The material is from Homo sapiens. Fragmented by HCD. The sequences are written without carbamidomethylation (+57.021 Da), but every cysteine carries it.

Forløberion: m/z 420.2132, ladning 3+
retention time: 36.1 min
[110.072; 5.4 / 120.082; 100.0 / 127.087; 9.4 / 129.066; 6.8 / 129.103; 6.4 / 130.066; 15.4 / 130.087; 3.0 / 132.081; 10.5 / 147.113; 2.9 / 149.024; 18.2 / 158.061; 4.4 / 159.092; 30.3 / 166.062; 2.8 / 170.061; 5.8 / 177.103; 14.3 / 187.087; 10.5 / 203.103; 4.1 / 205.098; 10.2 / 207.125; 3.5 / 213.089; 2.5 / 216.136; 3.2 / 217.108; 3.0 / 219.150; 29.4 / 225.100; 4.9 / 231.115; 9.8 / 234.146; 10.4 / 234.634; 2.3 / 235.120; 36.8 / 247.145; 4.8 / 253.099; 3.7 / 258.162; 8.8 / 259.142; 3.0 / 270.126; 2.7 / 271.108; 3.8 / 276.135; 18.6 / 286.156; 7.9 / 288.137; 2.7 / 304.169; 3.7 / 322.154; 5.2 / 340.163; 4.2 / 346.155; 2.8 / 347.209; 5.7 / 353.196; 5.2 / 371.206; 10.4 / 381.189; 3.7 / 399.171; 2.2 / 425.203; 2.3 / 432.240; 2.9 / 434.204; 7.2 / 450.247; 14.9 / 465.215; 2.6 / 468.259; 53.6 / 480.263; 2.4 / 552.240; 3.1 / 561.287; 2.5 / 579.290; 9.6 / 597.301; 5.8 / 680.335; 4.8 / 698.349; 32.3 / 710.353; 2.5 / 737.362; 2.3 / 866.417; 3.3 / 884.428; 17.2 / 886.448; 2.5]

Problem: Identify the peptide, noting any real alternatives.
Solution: AGFVWTEPHSK
Estimated probability: 0.99
Other candidates: n/a

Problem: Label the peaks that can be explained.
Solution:
* 110.07 = H immonium
* 120.08 = F immonium
* 129.07 = b2
* 129.10 = y1-18
* 130.09 = y1-17
* 147.11 = y1
* 159.09 = W immonium
* 177.10 = y3-18^2
* 205.10 = internal GF
* 207.13 = internal PH-28
* 216.14 = y2-18
* 219.15 = internal FV-28
* 225.10 = internal HS
* 234.15 = y2
* 234.63 = y4^2
* 235.12 = internal PH
* 247.15 = internal FV
* 258.16 = internal VW-28
* 270.13 = internal WT-18
* 276.14 = b3
* 286.16 = internal VW
* 288.14 = internal WT
* 304.17 = internal GFV
* 322.15 = internal PHS
* 353.20 = y3-18
* 371.21 = y3
* 434.20 = y7-17^2
* 450.25 = y4-18
* 465.22 = internal TEPH
* 468.26 = y4
* 561.29 = b5
* 579.29 = y5-18
* 597.30 = y5
* 680.34 = y6-18
* 698.35 = y6
* 866.42 = y7-18
* 884.43 = y7